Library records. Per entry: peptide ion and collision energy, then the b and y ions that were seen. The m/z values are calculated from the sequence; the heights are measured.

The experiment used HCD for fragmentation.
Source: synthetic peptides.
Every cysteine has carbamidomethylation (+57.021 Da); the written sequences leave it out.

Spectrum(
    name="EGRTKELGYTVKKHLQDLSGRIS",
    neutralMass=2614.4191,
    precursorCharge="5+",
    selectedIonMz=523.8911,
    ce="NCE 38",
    peak_list=[(106.050, 4, "y1"), (110.071, 10, "imm. H"), (219.134, 3, "y2"), (260.148, 2, "y5++"), (343.172, 3, "b3"), (351.182, 6, "b6++"), (375.235, 1, "y3"), (407.725, 3, "b7++"), (432.257, 36, "y4"), (436.235, 2, "b8++"), (438.233, 1, "y8++"), (517.767, 2, "b9++"), (519.289, 100, "y5"), (527.974, 2, "y14+++"), (563.304, 6, "y10++"), (568.291, 4, "b10++"), (572.315, 9, "b5"), (580.997, 4, "b15+++"), (582.328, 1, "y15+++"), (601.336, 3, "y16+++"), (627.352, 4, "y11++"), (632.373, 21, "y6"), (662.025, 4, "b17+++"), (691.399, 6, "y12++"), (701.358, 6, "b6"), (740.933, 2, "y13++"), (747.400, 18, "y7"), (791.457, 3, "y14++"), (814.442, 3, "b7"), (871.463, 2, "b8"), (875.458, 7, "y8"), (901.500, 2, "y16++"), (988.542, 5, "y9"), (1125.601, 2, "y10")]
)

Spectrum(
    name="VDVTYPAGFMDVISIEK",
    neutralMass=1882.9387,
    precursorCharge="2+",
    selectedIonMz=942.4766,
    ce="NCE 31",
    peak_list=[(147.113, 3, "y1"), (215.103, 17, "b2"), (276.155, 3, "y2"), (314.171, 10, "b3"), (389.239, 2, "y3"), (415.219, 13, "b4"), (476.271, 13, "y4"), (578.282, 4, "b5"), (589.356, 10, "y5"), (653.839, 16, "y12++"), (688.424, 6, "y6"), (735.371, 4, "y13++"), (803.451, 7, "y7"), (934.491, 9, "y8"), (1081.560, 5, "y9"), (1138.581, 16, "y10"), (1209.618, 11, "y11"), (1306.671, 100, "y12"), (1570.782, 5, "y14")]
)

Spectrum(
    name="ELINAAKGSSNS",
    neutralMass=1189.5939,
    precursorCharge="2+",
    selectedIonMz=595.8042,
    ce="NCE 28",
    peak_list=[(106.050, 6, "y1"), (220.093, 11, "y2"), (243.134, 100, "b2"), (307.125, 4, "y3"), (356.218, 16, "b3"), (418.199, 4, "y9++"), (451.178, 5, "y5"), (470.261, 6, "b4"), (474.741, 16, "y10++"), (531.283, 2, "y11++"), (541.298, 9, "b5"), (543.283, 2, "b11++"), (579.273, 21, "y6"), (612.335, 3, "b6"), (650.310, 51, "y7"), (721.348, 40, "y8"), (797.452, 1, "b8"), (835.390, 92, "y9"), (884.484, 4, "b9"), (948.474, 35, "y10"), (971.516, 4, "b10")]
)

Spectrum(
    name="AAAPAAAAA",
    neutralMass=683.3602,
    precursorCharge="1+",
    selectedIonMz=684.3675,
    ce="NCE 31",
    peak_list=[(143.081, 5, "b2"), (161.092, 4, "y2"), (214.119, 15, "b3"), (303.166, 5, "y4"), (311.171, 94, "b4"), (382.208, 100, "b5"), (453.246, 83, "b6"), (471.256, 54, "y6"), (524.283, 45, "b7"), (542.293, 9, "y7"), (595.320, 11, "b8")]
)

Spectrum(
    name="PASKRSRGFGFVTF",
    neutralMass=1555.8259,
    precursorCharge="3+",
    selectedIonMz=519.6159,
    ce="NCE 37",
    peak_list=[(166.086, 87, "y1"), (169.097, 6, "b2"), (256.129, 2, "b3"), (267.134, 36, "y2"), (392.233, 3, "b7++"), (420.744, 1, "b8++"), (494.278, 1, "b9++"), (522.789, 23, "b10++"), (587.312, 3, "y10++"), (596.323, 100, "b11++"), (645.857, 32, "b12++"), (651.359, 1, "y11++"), (694.875, 3, "y12++"), (696.381, 10, "b13++"), (730.394, 5, "y13++"), (1191.638, 2, "b11")]
)

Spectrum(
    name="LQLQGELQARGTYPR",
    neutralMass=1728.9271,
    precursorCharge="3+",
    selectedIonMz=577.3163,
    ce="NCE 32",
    peak_list=[(242.150, 23, "b2"), (355.234, 3, "b3"), (410.725, 1, "y7++"), (474.754, 2, "y8++"), (531.296, 6, "y9++"), (593.304, 1, "y5"), (595.817, 2, "y10++"), (624.328, 33, "y11++"), (688.357, 37, "y12++"), (744.900, 100, "y13++"), (808.929, 6, "y14++")]
)

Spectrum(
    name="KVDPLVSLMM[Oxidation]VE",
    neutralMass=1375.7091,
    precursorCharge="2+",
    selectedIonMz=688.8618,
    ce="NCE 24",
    peak_list=[(148.060, 32, "y1"), (247.129, 47, "y2"), (343.198, 27, "b3"), (394.164, 27, "y3"), (426.763, 5, "b8++"), (492.283, 10, "b9++"), (525.205, 16, "y4"), (553.334, 13, "b5"), (565.801, 82, "b10++"), (615.335, 41, "b11++"), (638.289, 9, "y5"), (652.403, 100, "b6"), (725.321, 48, "y6"), (739.435, 13, "b7"), (824.389, 6, "y7"), (852.519, 20, "b8"), (983.559, 33, "b9"), (1034.526, 10, "y9"), (1130.595, 63, "b10"), (1229.663, 8, "b11")]
)

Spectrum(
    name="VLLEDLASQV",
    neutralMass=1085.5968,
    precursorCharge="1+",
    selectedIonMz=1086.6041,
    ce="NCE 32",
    peak_list=[(213.160, 61, "b2"), (246.145, 11, "y2"), (326.244, 37, "b3"), (333.177, 12, "y3"), (404.214, 6, "y4"), (455.286, 24, "b4"), (517.298, 6, "y5"), (570.313, 100, "b5"), (683.397, 35, "b6"), (754.435, 25, "b7"), (761.368, 2, "y7"), (841.467, 7, "b8"), (874.452, 2, "y8"), (969.525, 5, "b9")]
)

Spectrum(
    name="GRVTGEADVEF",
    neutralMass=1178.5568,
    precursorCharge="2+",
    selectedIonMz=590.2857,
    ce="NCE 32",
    peak_list=[(166.086, 24, "y1"), (295.129, 2, "y2"), (336.177, 2, "b7++"), (393.691, 5, "b8++"), (394.197, 1, "y3"), (414.246, 2, "b4"), (471.267, 1, "b5"), (600.310, 9, "b6"), (671.347, 6, "b7"), (786.374, 100, "b8"), (885.442, 30, "b9"), (1014.485, 27, "b10")]
)

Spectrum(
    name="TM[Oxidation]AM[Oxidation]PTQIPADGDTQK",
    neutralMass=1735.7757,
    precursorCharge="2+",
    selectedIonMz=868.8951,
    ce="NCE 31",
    peak_list=[(147.113, 2, "y1"), (249.090, 21, "b2"), (275.171, 2, "y2"), (320.127, 45, "b3"), (376.219, 7, "y3"), (467.163, 29, "b4"), (548.267, 18, "y5"), (587.291, 2, "y11++"), (635.817, 8, "y12++"), (663.294, 7, "y6"), (709.335, 3, "y13++"), (734.332, 3, "y7"), (793.322, 3, "b7"), (831.384, 100, "y8"), (906.406, 6, "b8"), (944.468, 17, "y9"), (1072.527, 5, "y10"), (1173.575, 4, "y11"), (1270.627, 57, "y12"), (1417.663, 3, "y13"), (1488.700, 4, "y14")]
)

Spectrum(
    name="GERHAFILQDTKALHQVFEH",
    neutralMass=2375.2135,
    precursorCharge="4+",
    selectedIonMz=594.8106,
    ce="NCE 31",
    peak_list=[(156.077, 100, "y1"), (240.619, 7, "b4++"), (266.129, 3, "y6+++"), (276.138, 21, "b5++"), (285.119, 15, "y2"), (330.161, 1, "y5++"), (343.172, 5, "b3"), (349.672, 96, "b6++"), (398.690, 10, "y6++"), (403.884, 3, "y10+++"), (406.214, 83, "b7++"), (432.188, 20, "y3"), (442.226, 2, "y11+++"), (455.233, 3, "y7++"), (462.756, 33, "b8++"), (480.231, 14, "b4"), (484.913, 6, "y12+++"), (490.751, 5, "y8++"), (522.607, 12, "y13+++"), (526.785, 11, "b9++"), (531.256, 14, "y4"), (551.268, 27, "b5"), (554.799, 6, "y9++"), (560.302, 3, "y14+++"), (573.309, 5, "b15+++"), (584.299, 11, "b10++"), (605.322, 23, "y10++"), (609.325, 1, "y15+++"), (615.995, 10, "b16+++"), (634.823, 2, "b11++"), (649.018, 4, "b17+++"), (659.315, 11, "y5"), (662.836, 31, "y11++"), (698.041, 2, "b18+++"), (698.337, 55, "b6"), (698.870, 2, "b12++"), (726.865, 29, "y12++"), (734.389, 3, "b13++"), (741.055, 3, "b19+++"), (783.407, 45, "y13++"), (790.931, 2, "b14++"), (796.374, 14, "y6"), (811.421, 35, "b7"), (839.949, 9, "y14++"), (859.460, 7, "b15++"), (909.458, 5, "y7"), (913.483, 2, "y15++"), (923.490, 2, "b16++"), (924.505, 10, "b8"), (980.495, 8, "y8"), (1108.590, 2, "y9"), (1167.591, 2, "b10"), (1324.664, 2, "y11")]
)

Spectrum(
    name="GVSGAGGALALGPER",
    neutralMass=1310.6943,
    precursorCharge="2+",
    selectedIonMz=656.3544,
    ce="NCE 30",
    peak_list=[(157.097, 21, "b2"), (175.119, 7, "y1"), (244.129, 12, "b3"), (301.151, 6, "b4"), (372.188, 14, "b5"), (429.209, 6, "b6"), (458.236, 70, "y4"), (506.283, 2, "y11++"), (534.793, 3, "y12++"), (557.268, 6, "b8"), (571.320, 43, "y5"), (578.309, 11, "y13++"), (642.357, 58, "y6"), (670.352, 5, "b9"), (741.389, 6, "b10"), (755.441, 48, "y7"), (826.478, 21, "y8"), (854.473, 3, "b11"), (883.500, 45, "y9"), (940.521, 100, "y10"), (1011.558, 21, "y11"), (1068.580, 22, "y12"), (1155.612, 26, "y13")]
)

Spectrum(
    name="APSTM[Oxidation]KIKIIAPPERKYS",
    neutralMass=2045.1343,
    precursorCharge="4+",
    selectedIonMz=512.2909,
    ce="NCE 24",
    peak_list=[(169.097, 11, "b2"), (438.732, 22, "y7++"), (626.689, 100, "y16+++"), (659.040, 33, "y17+++")]
)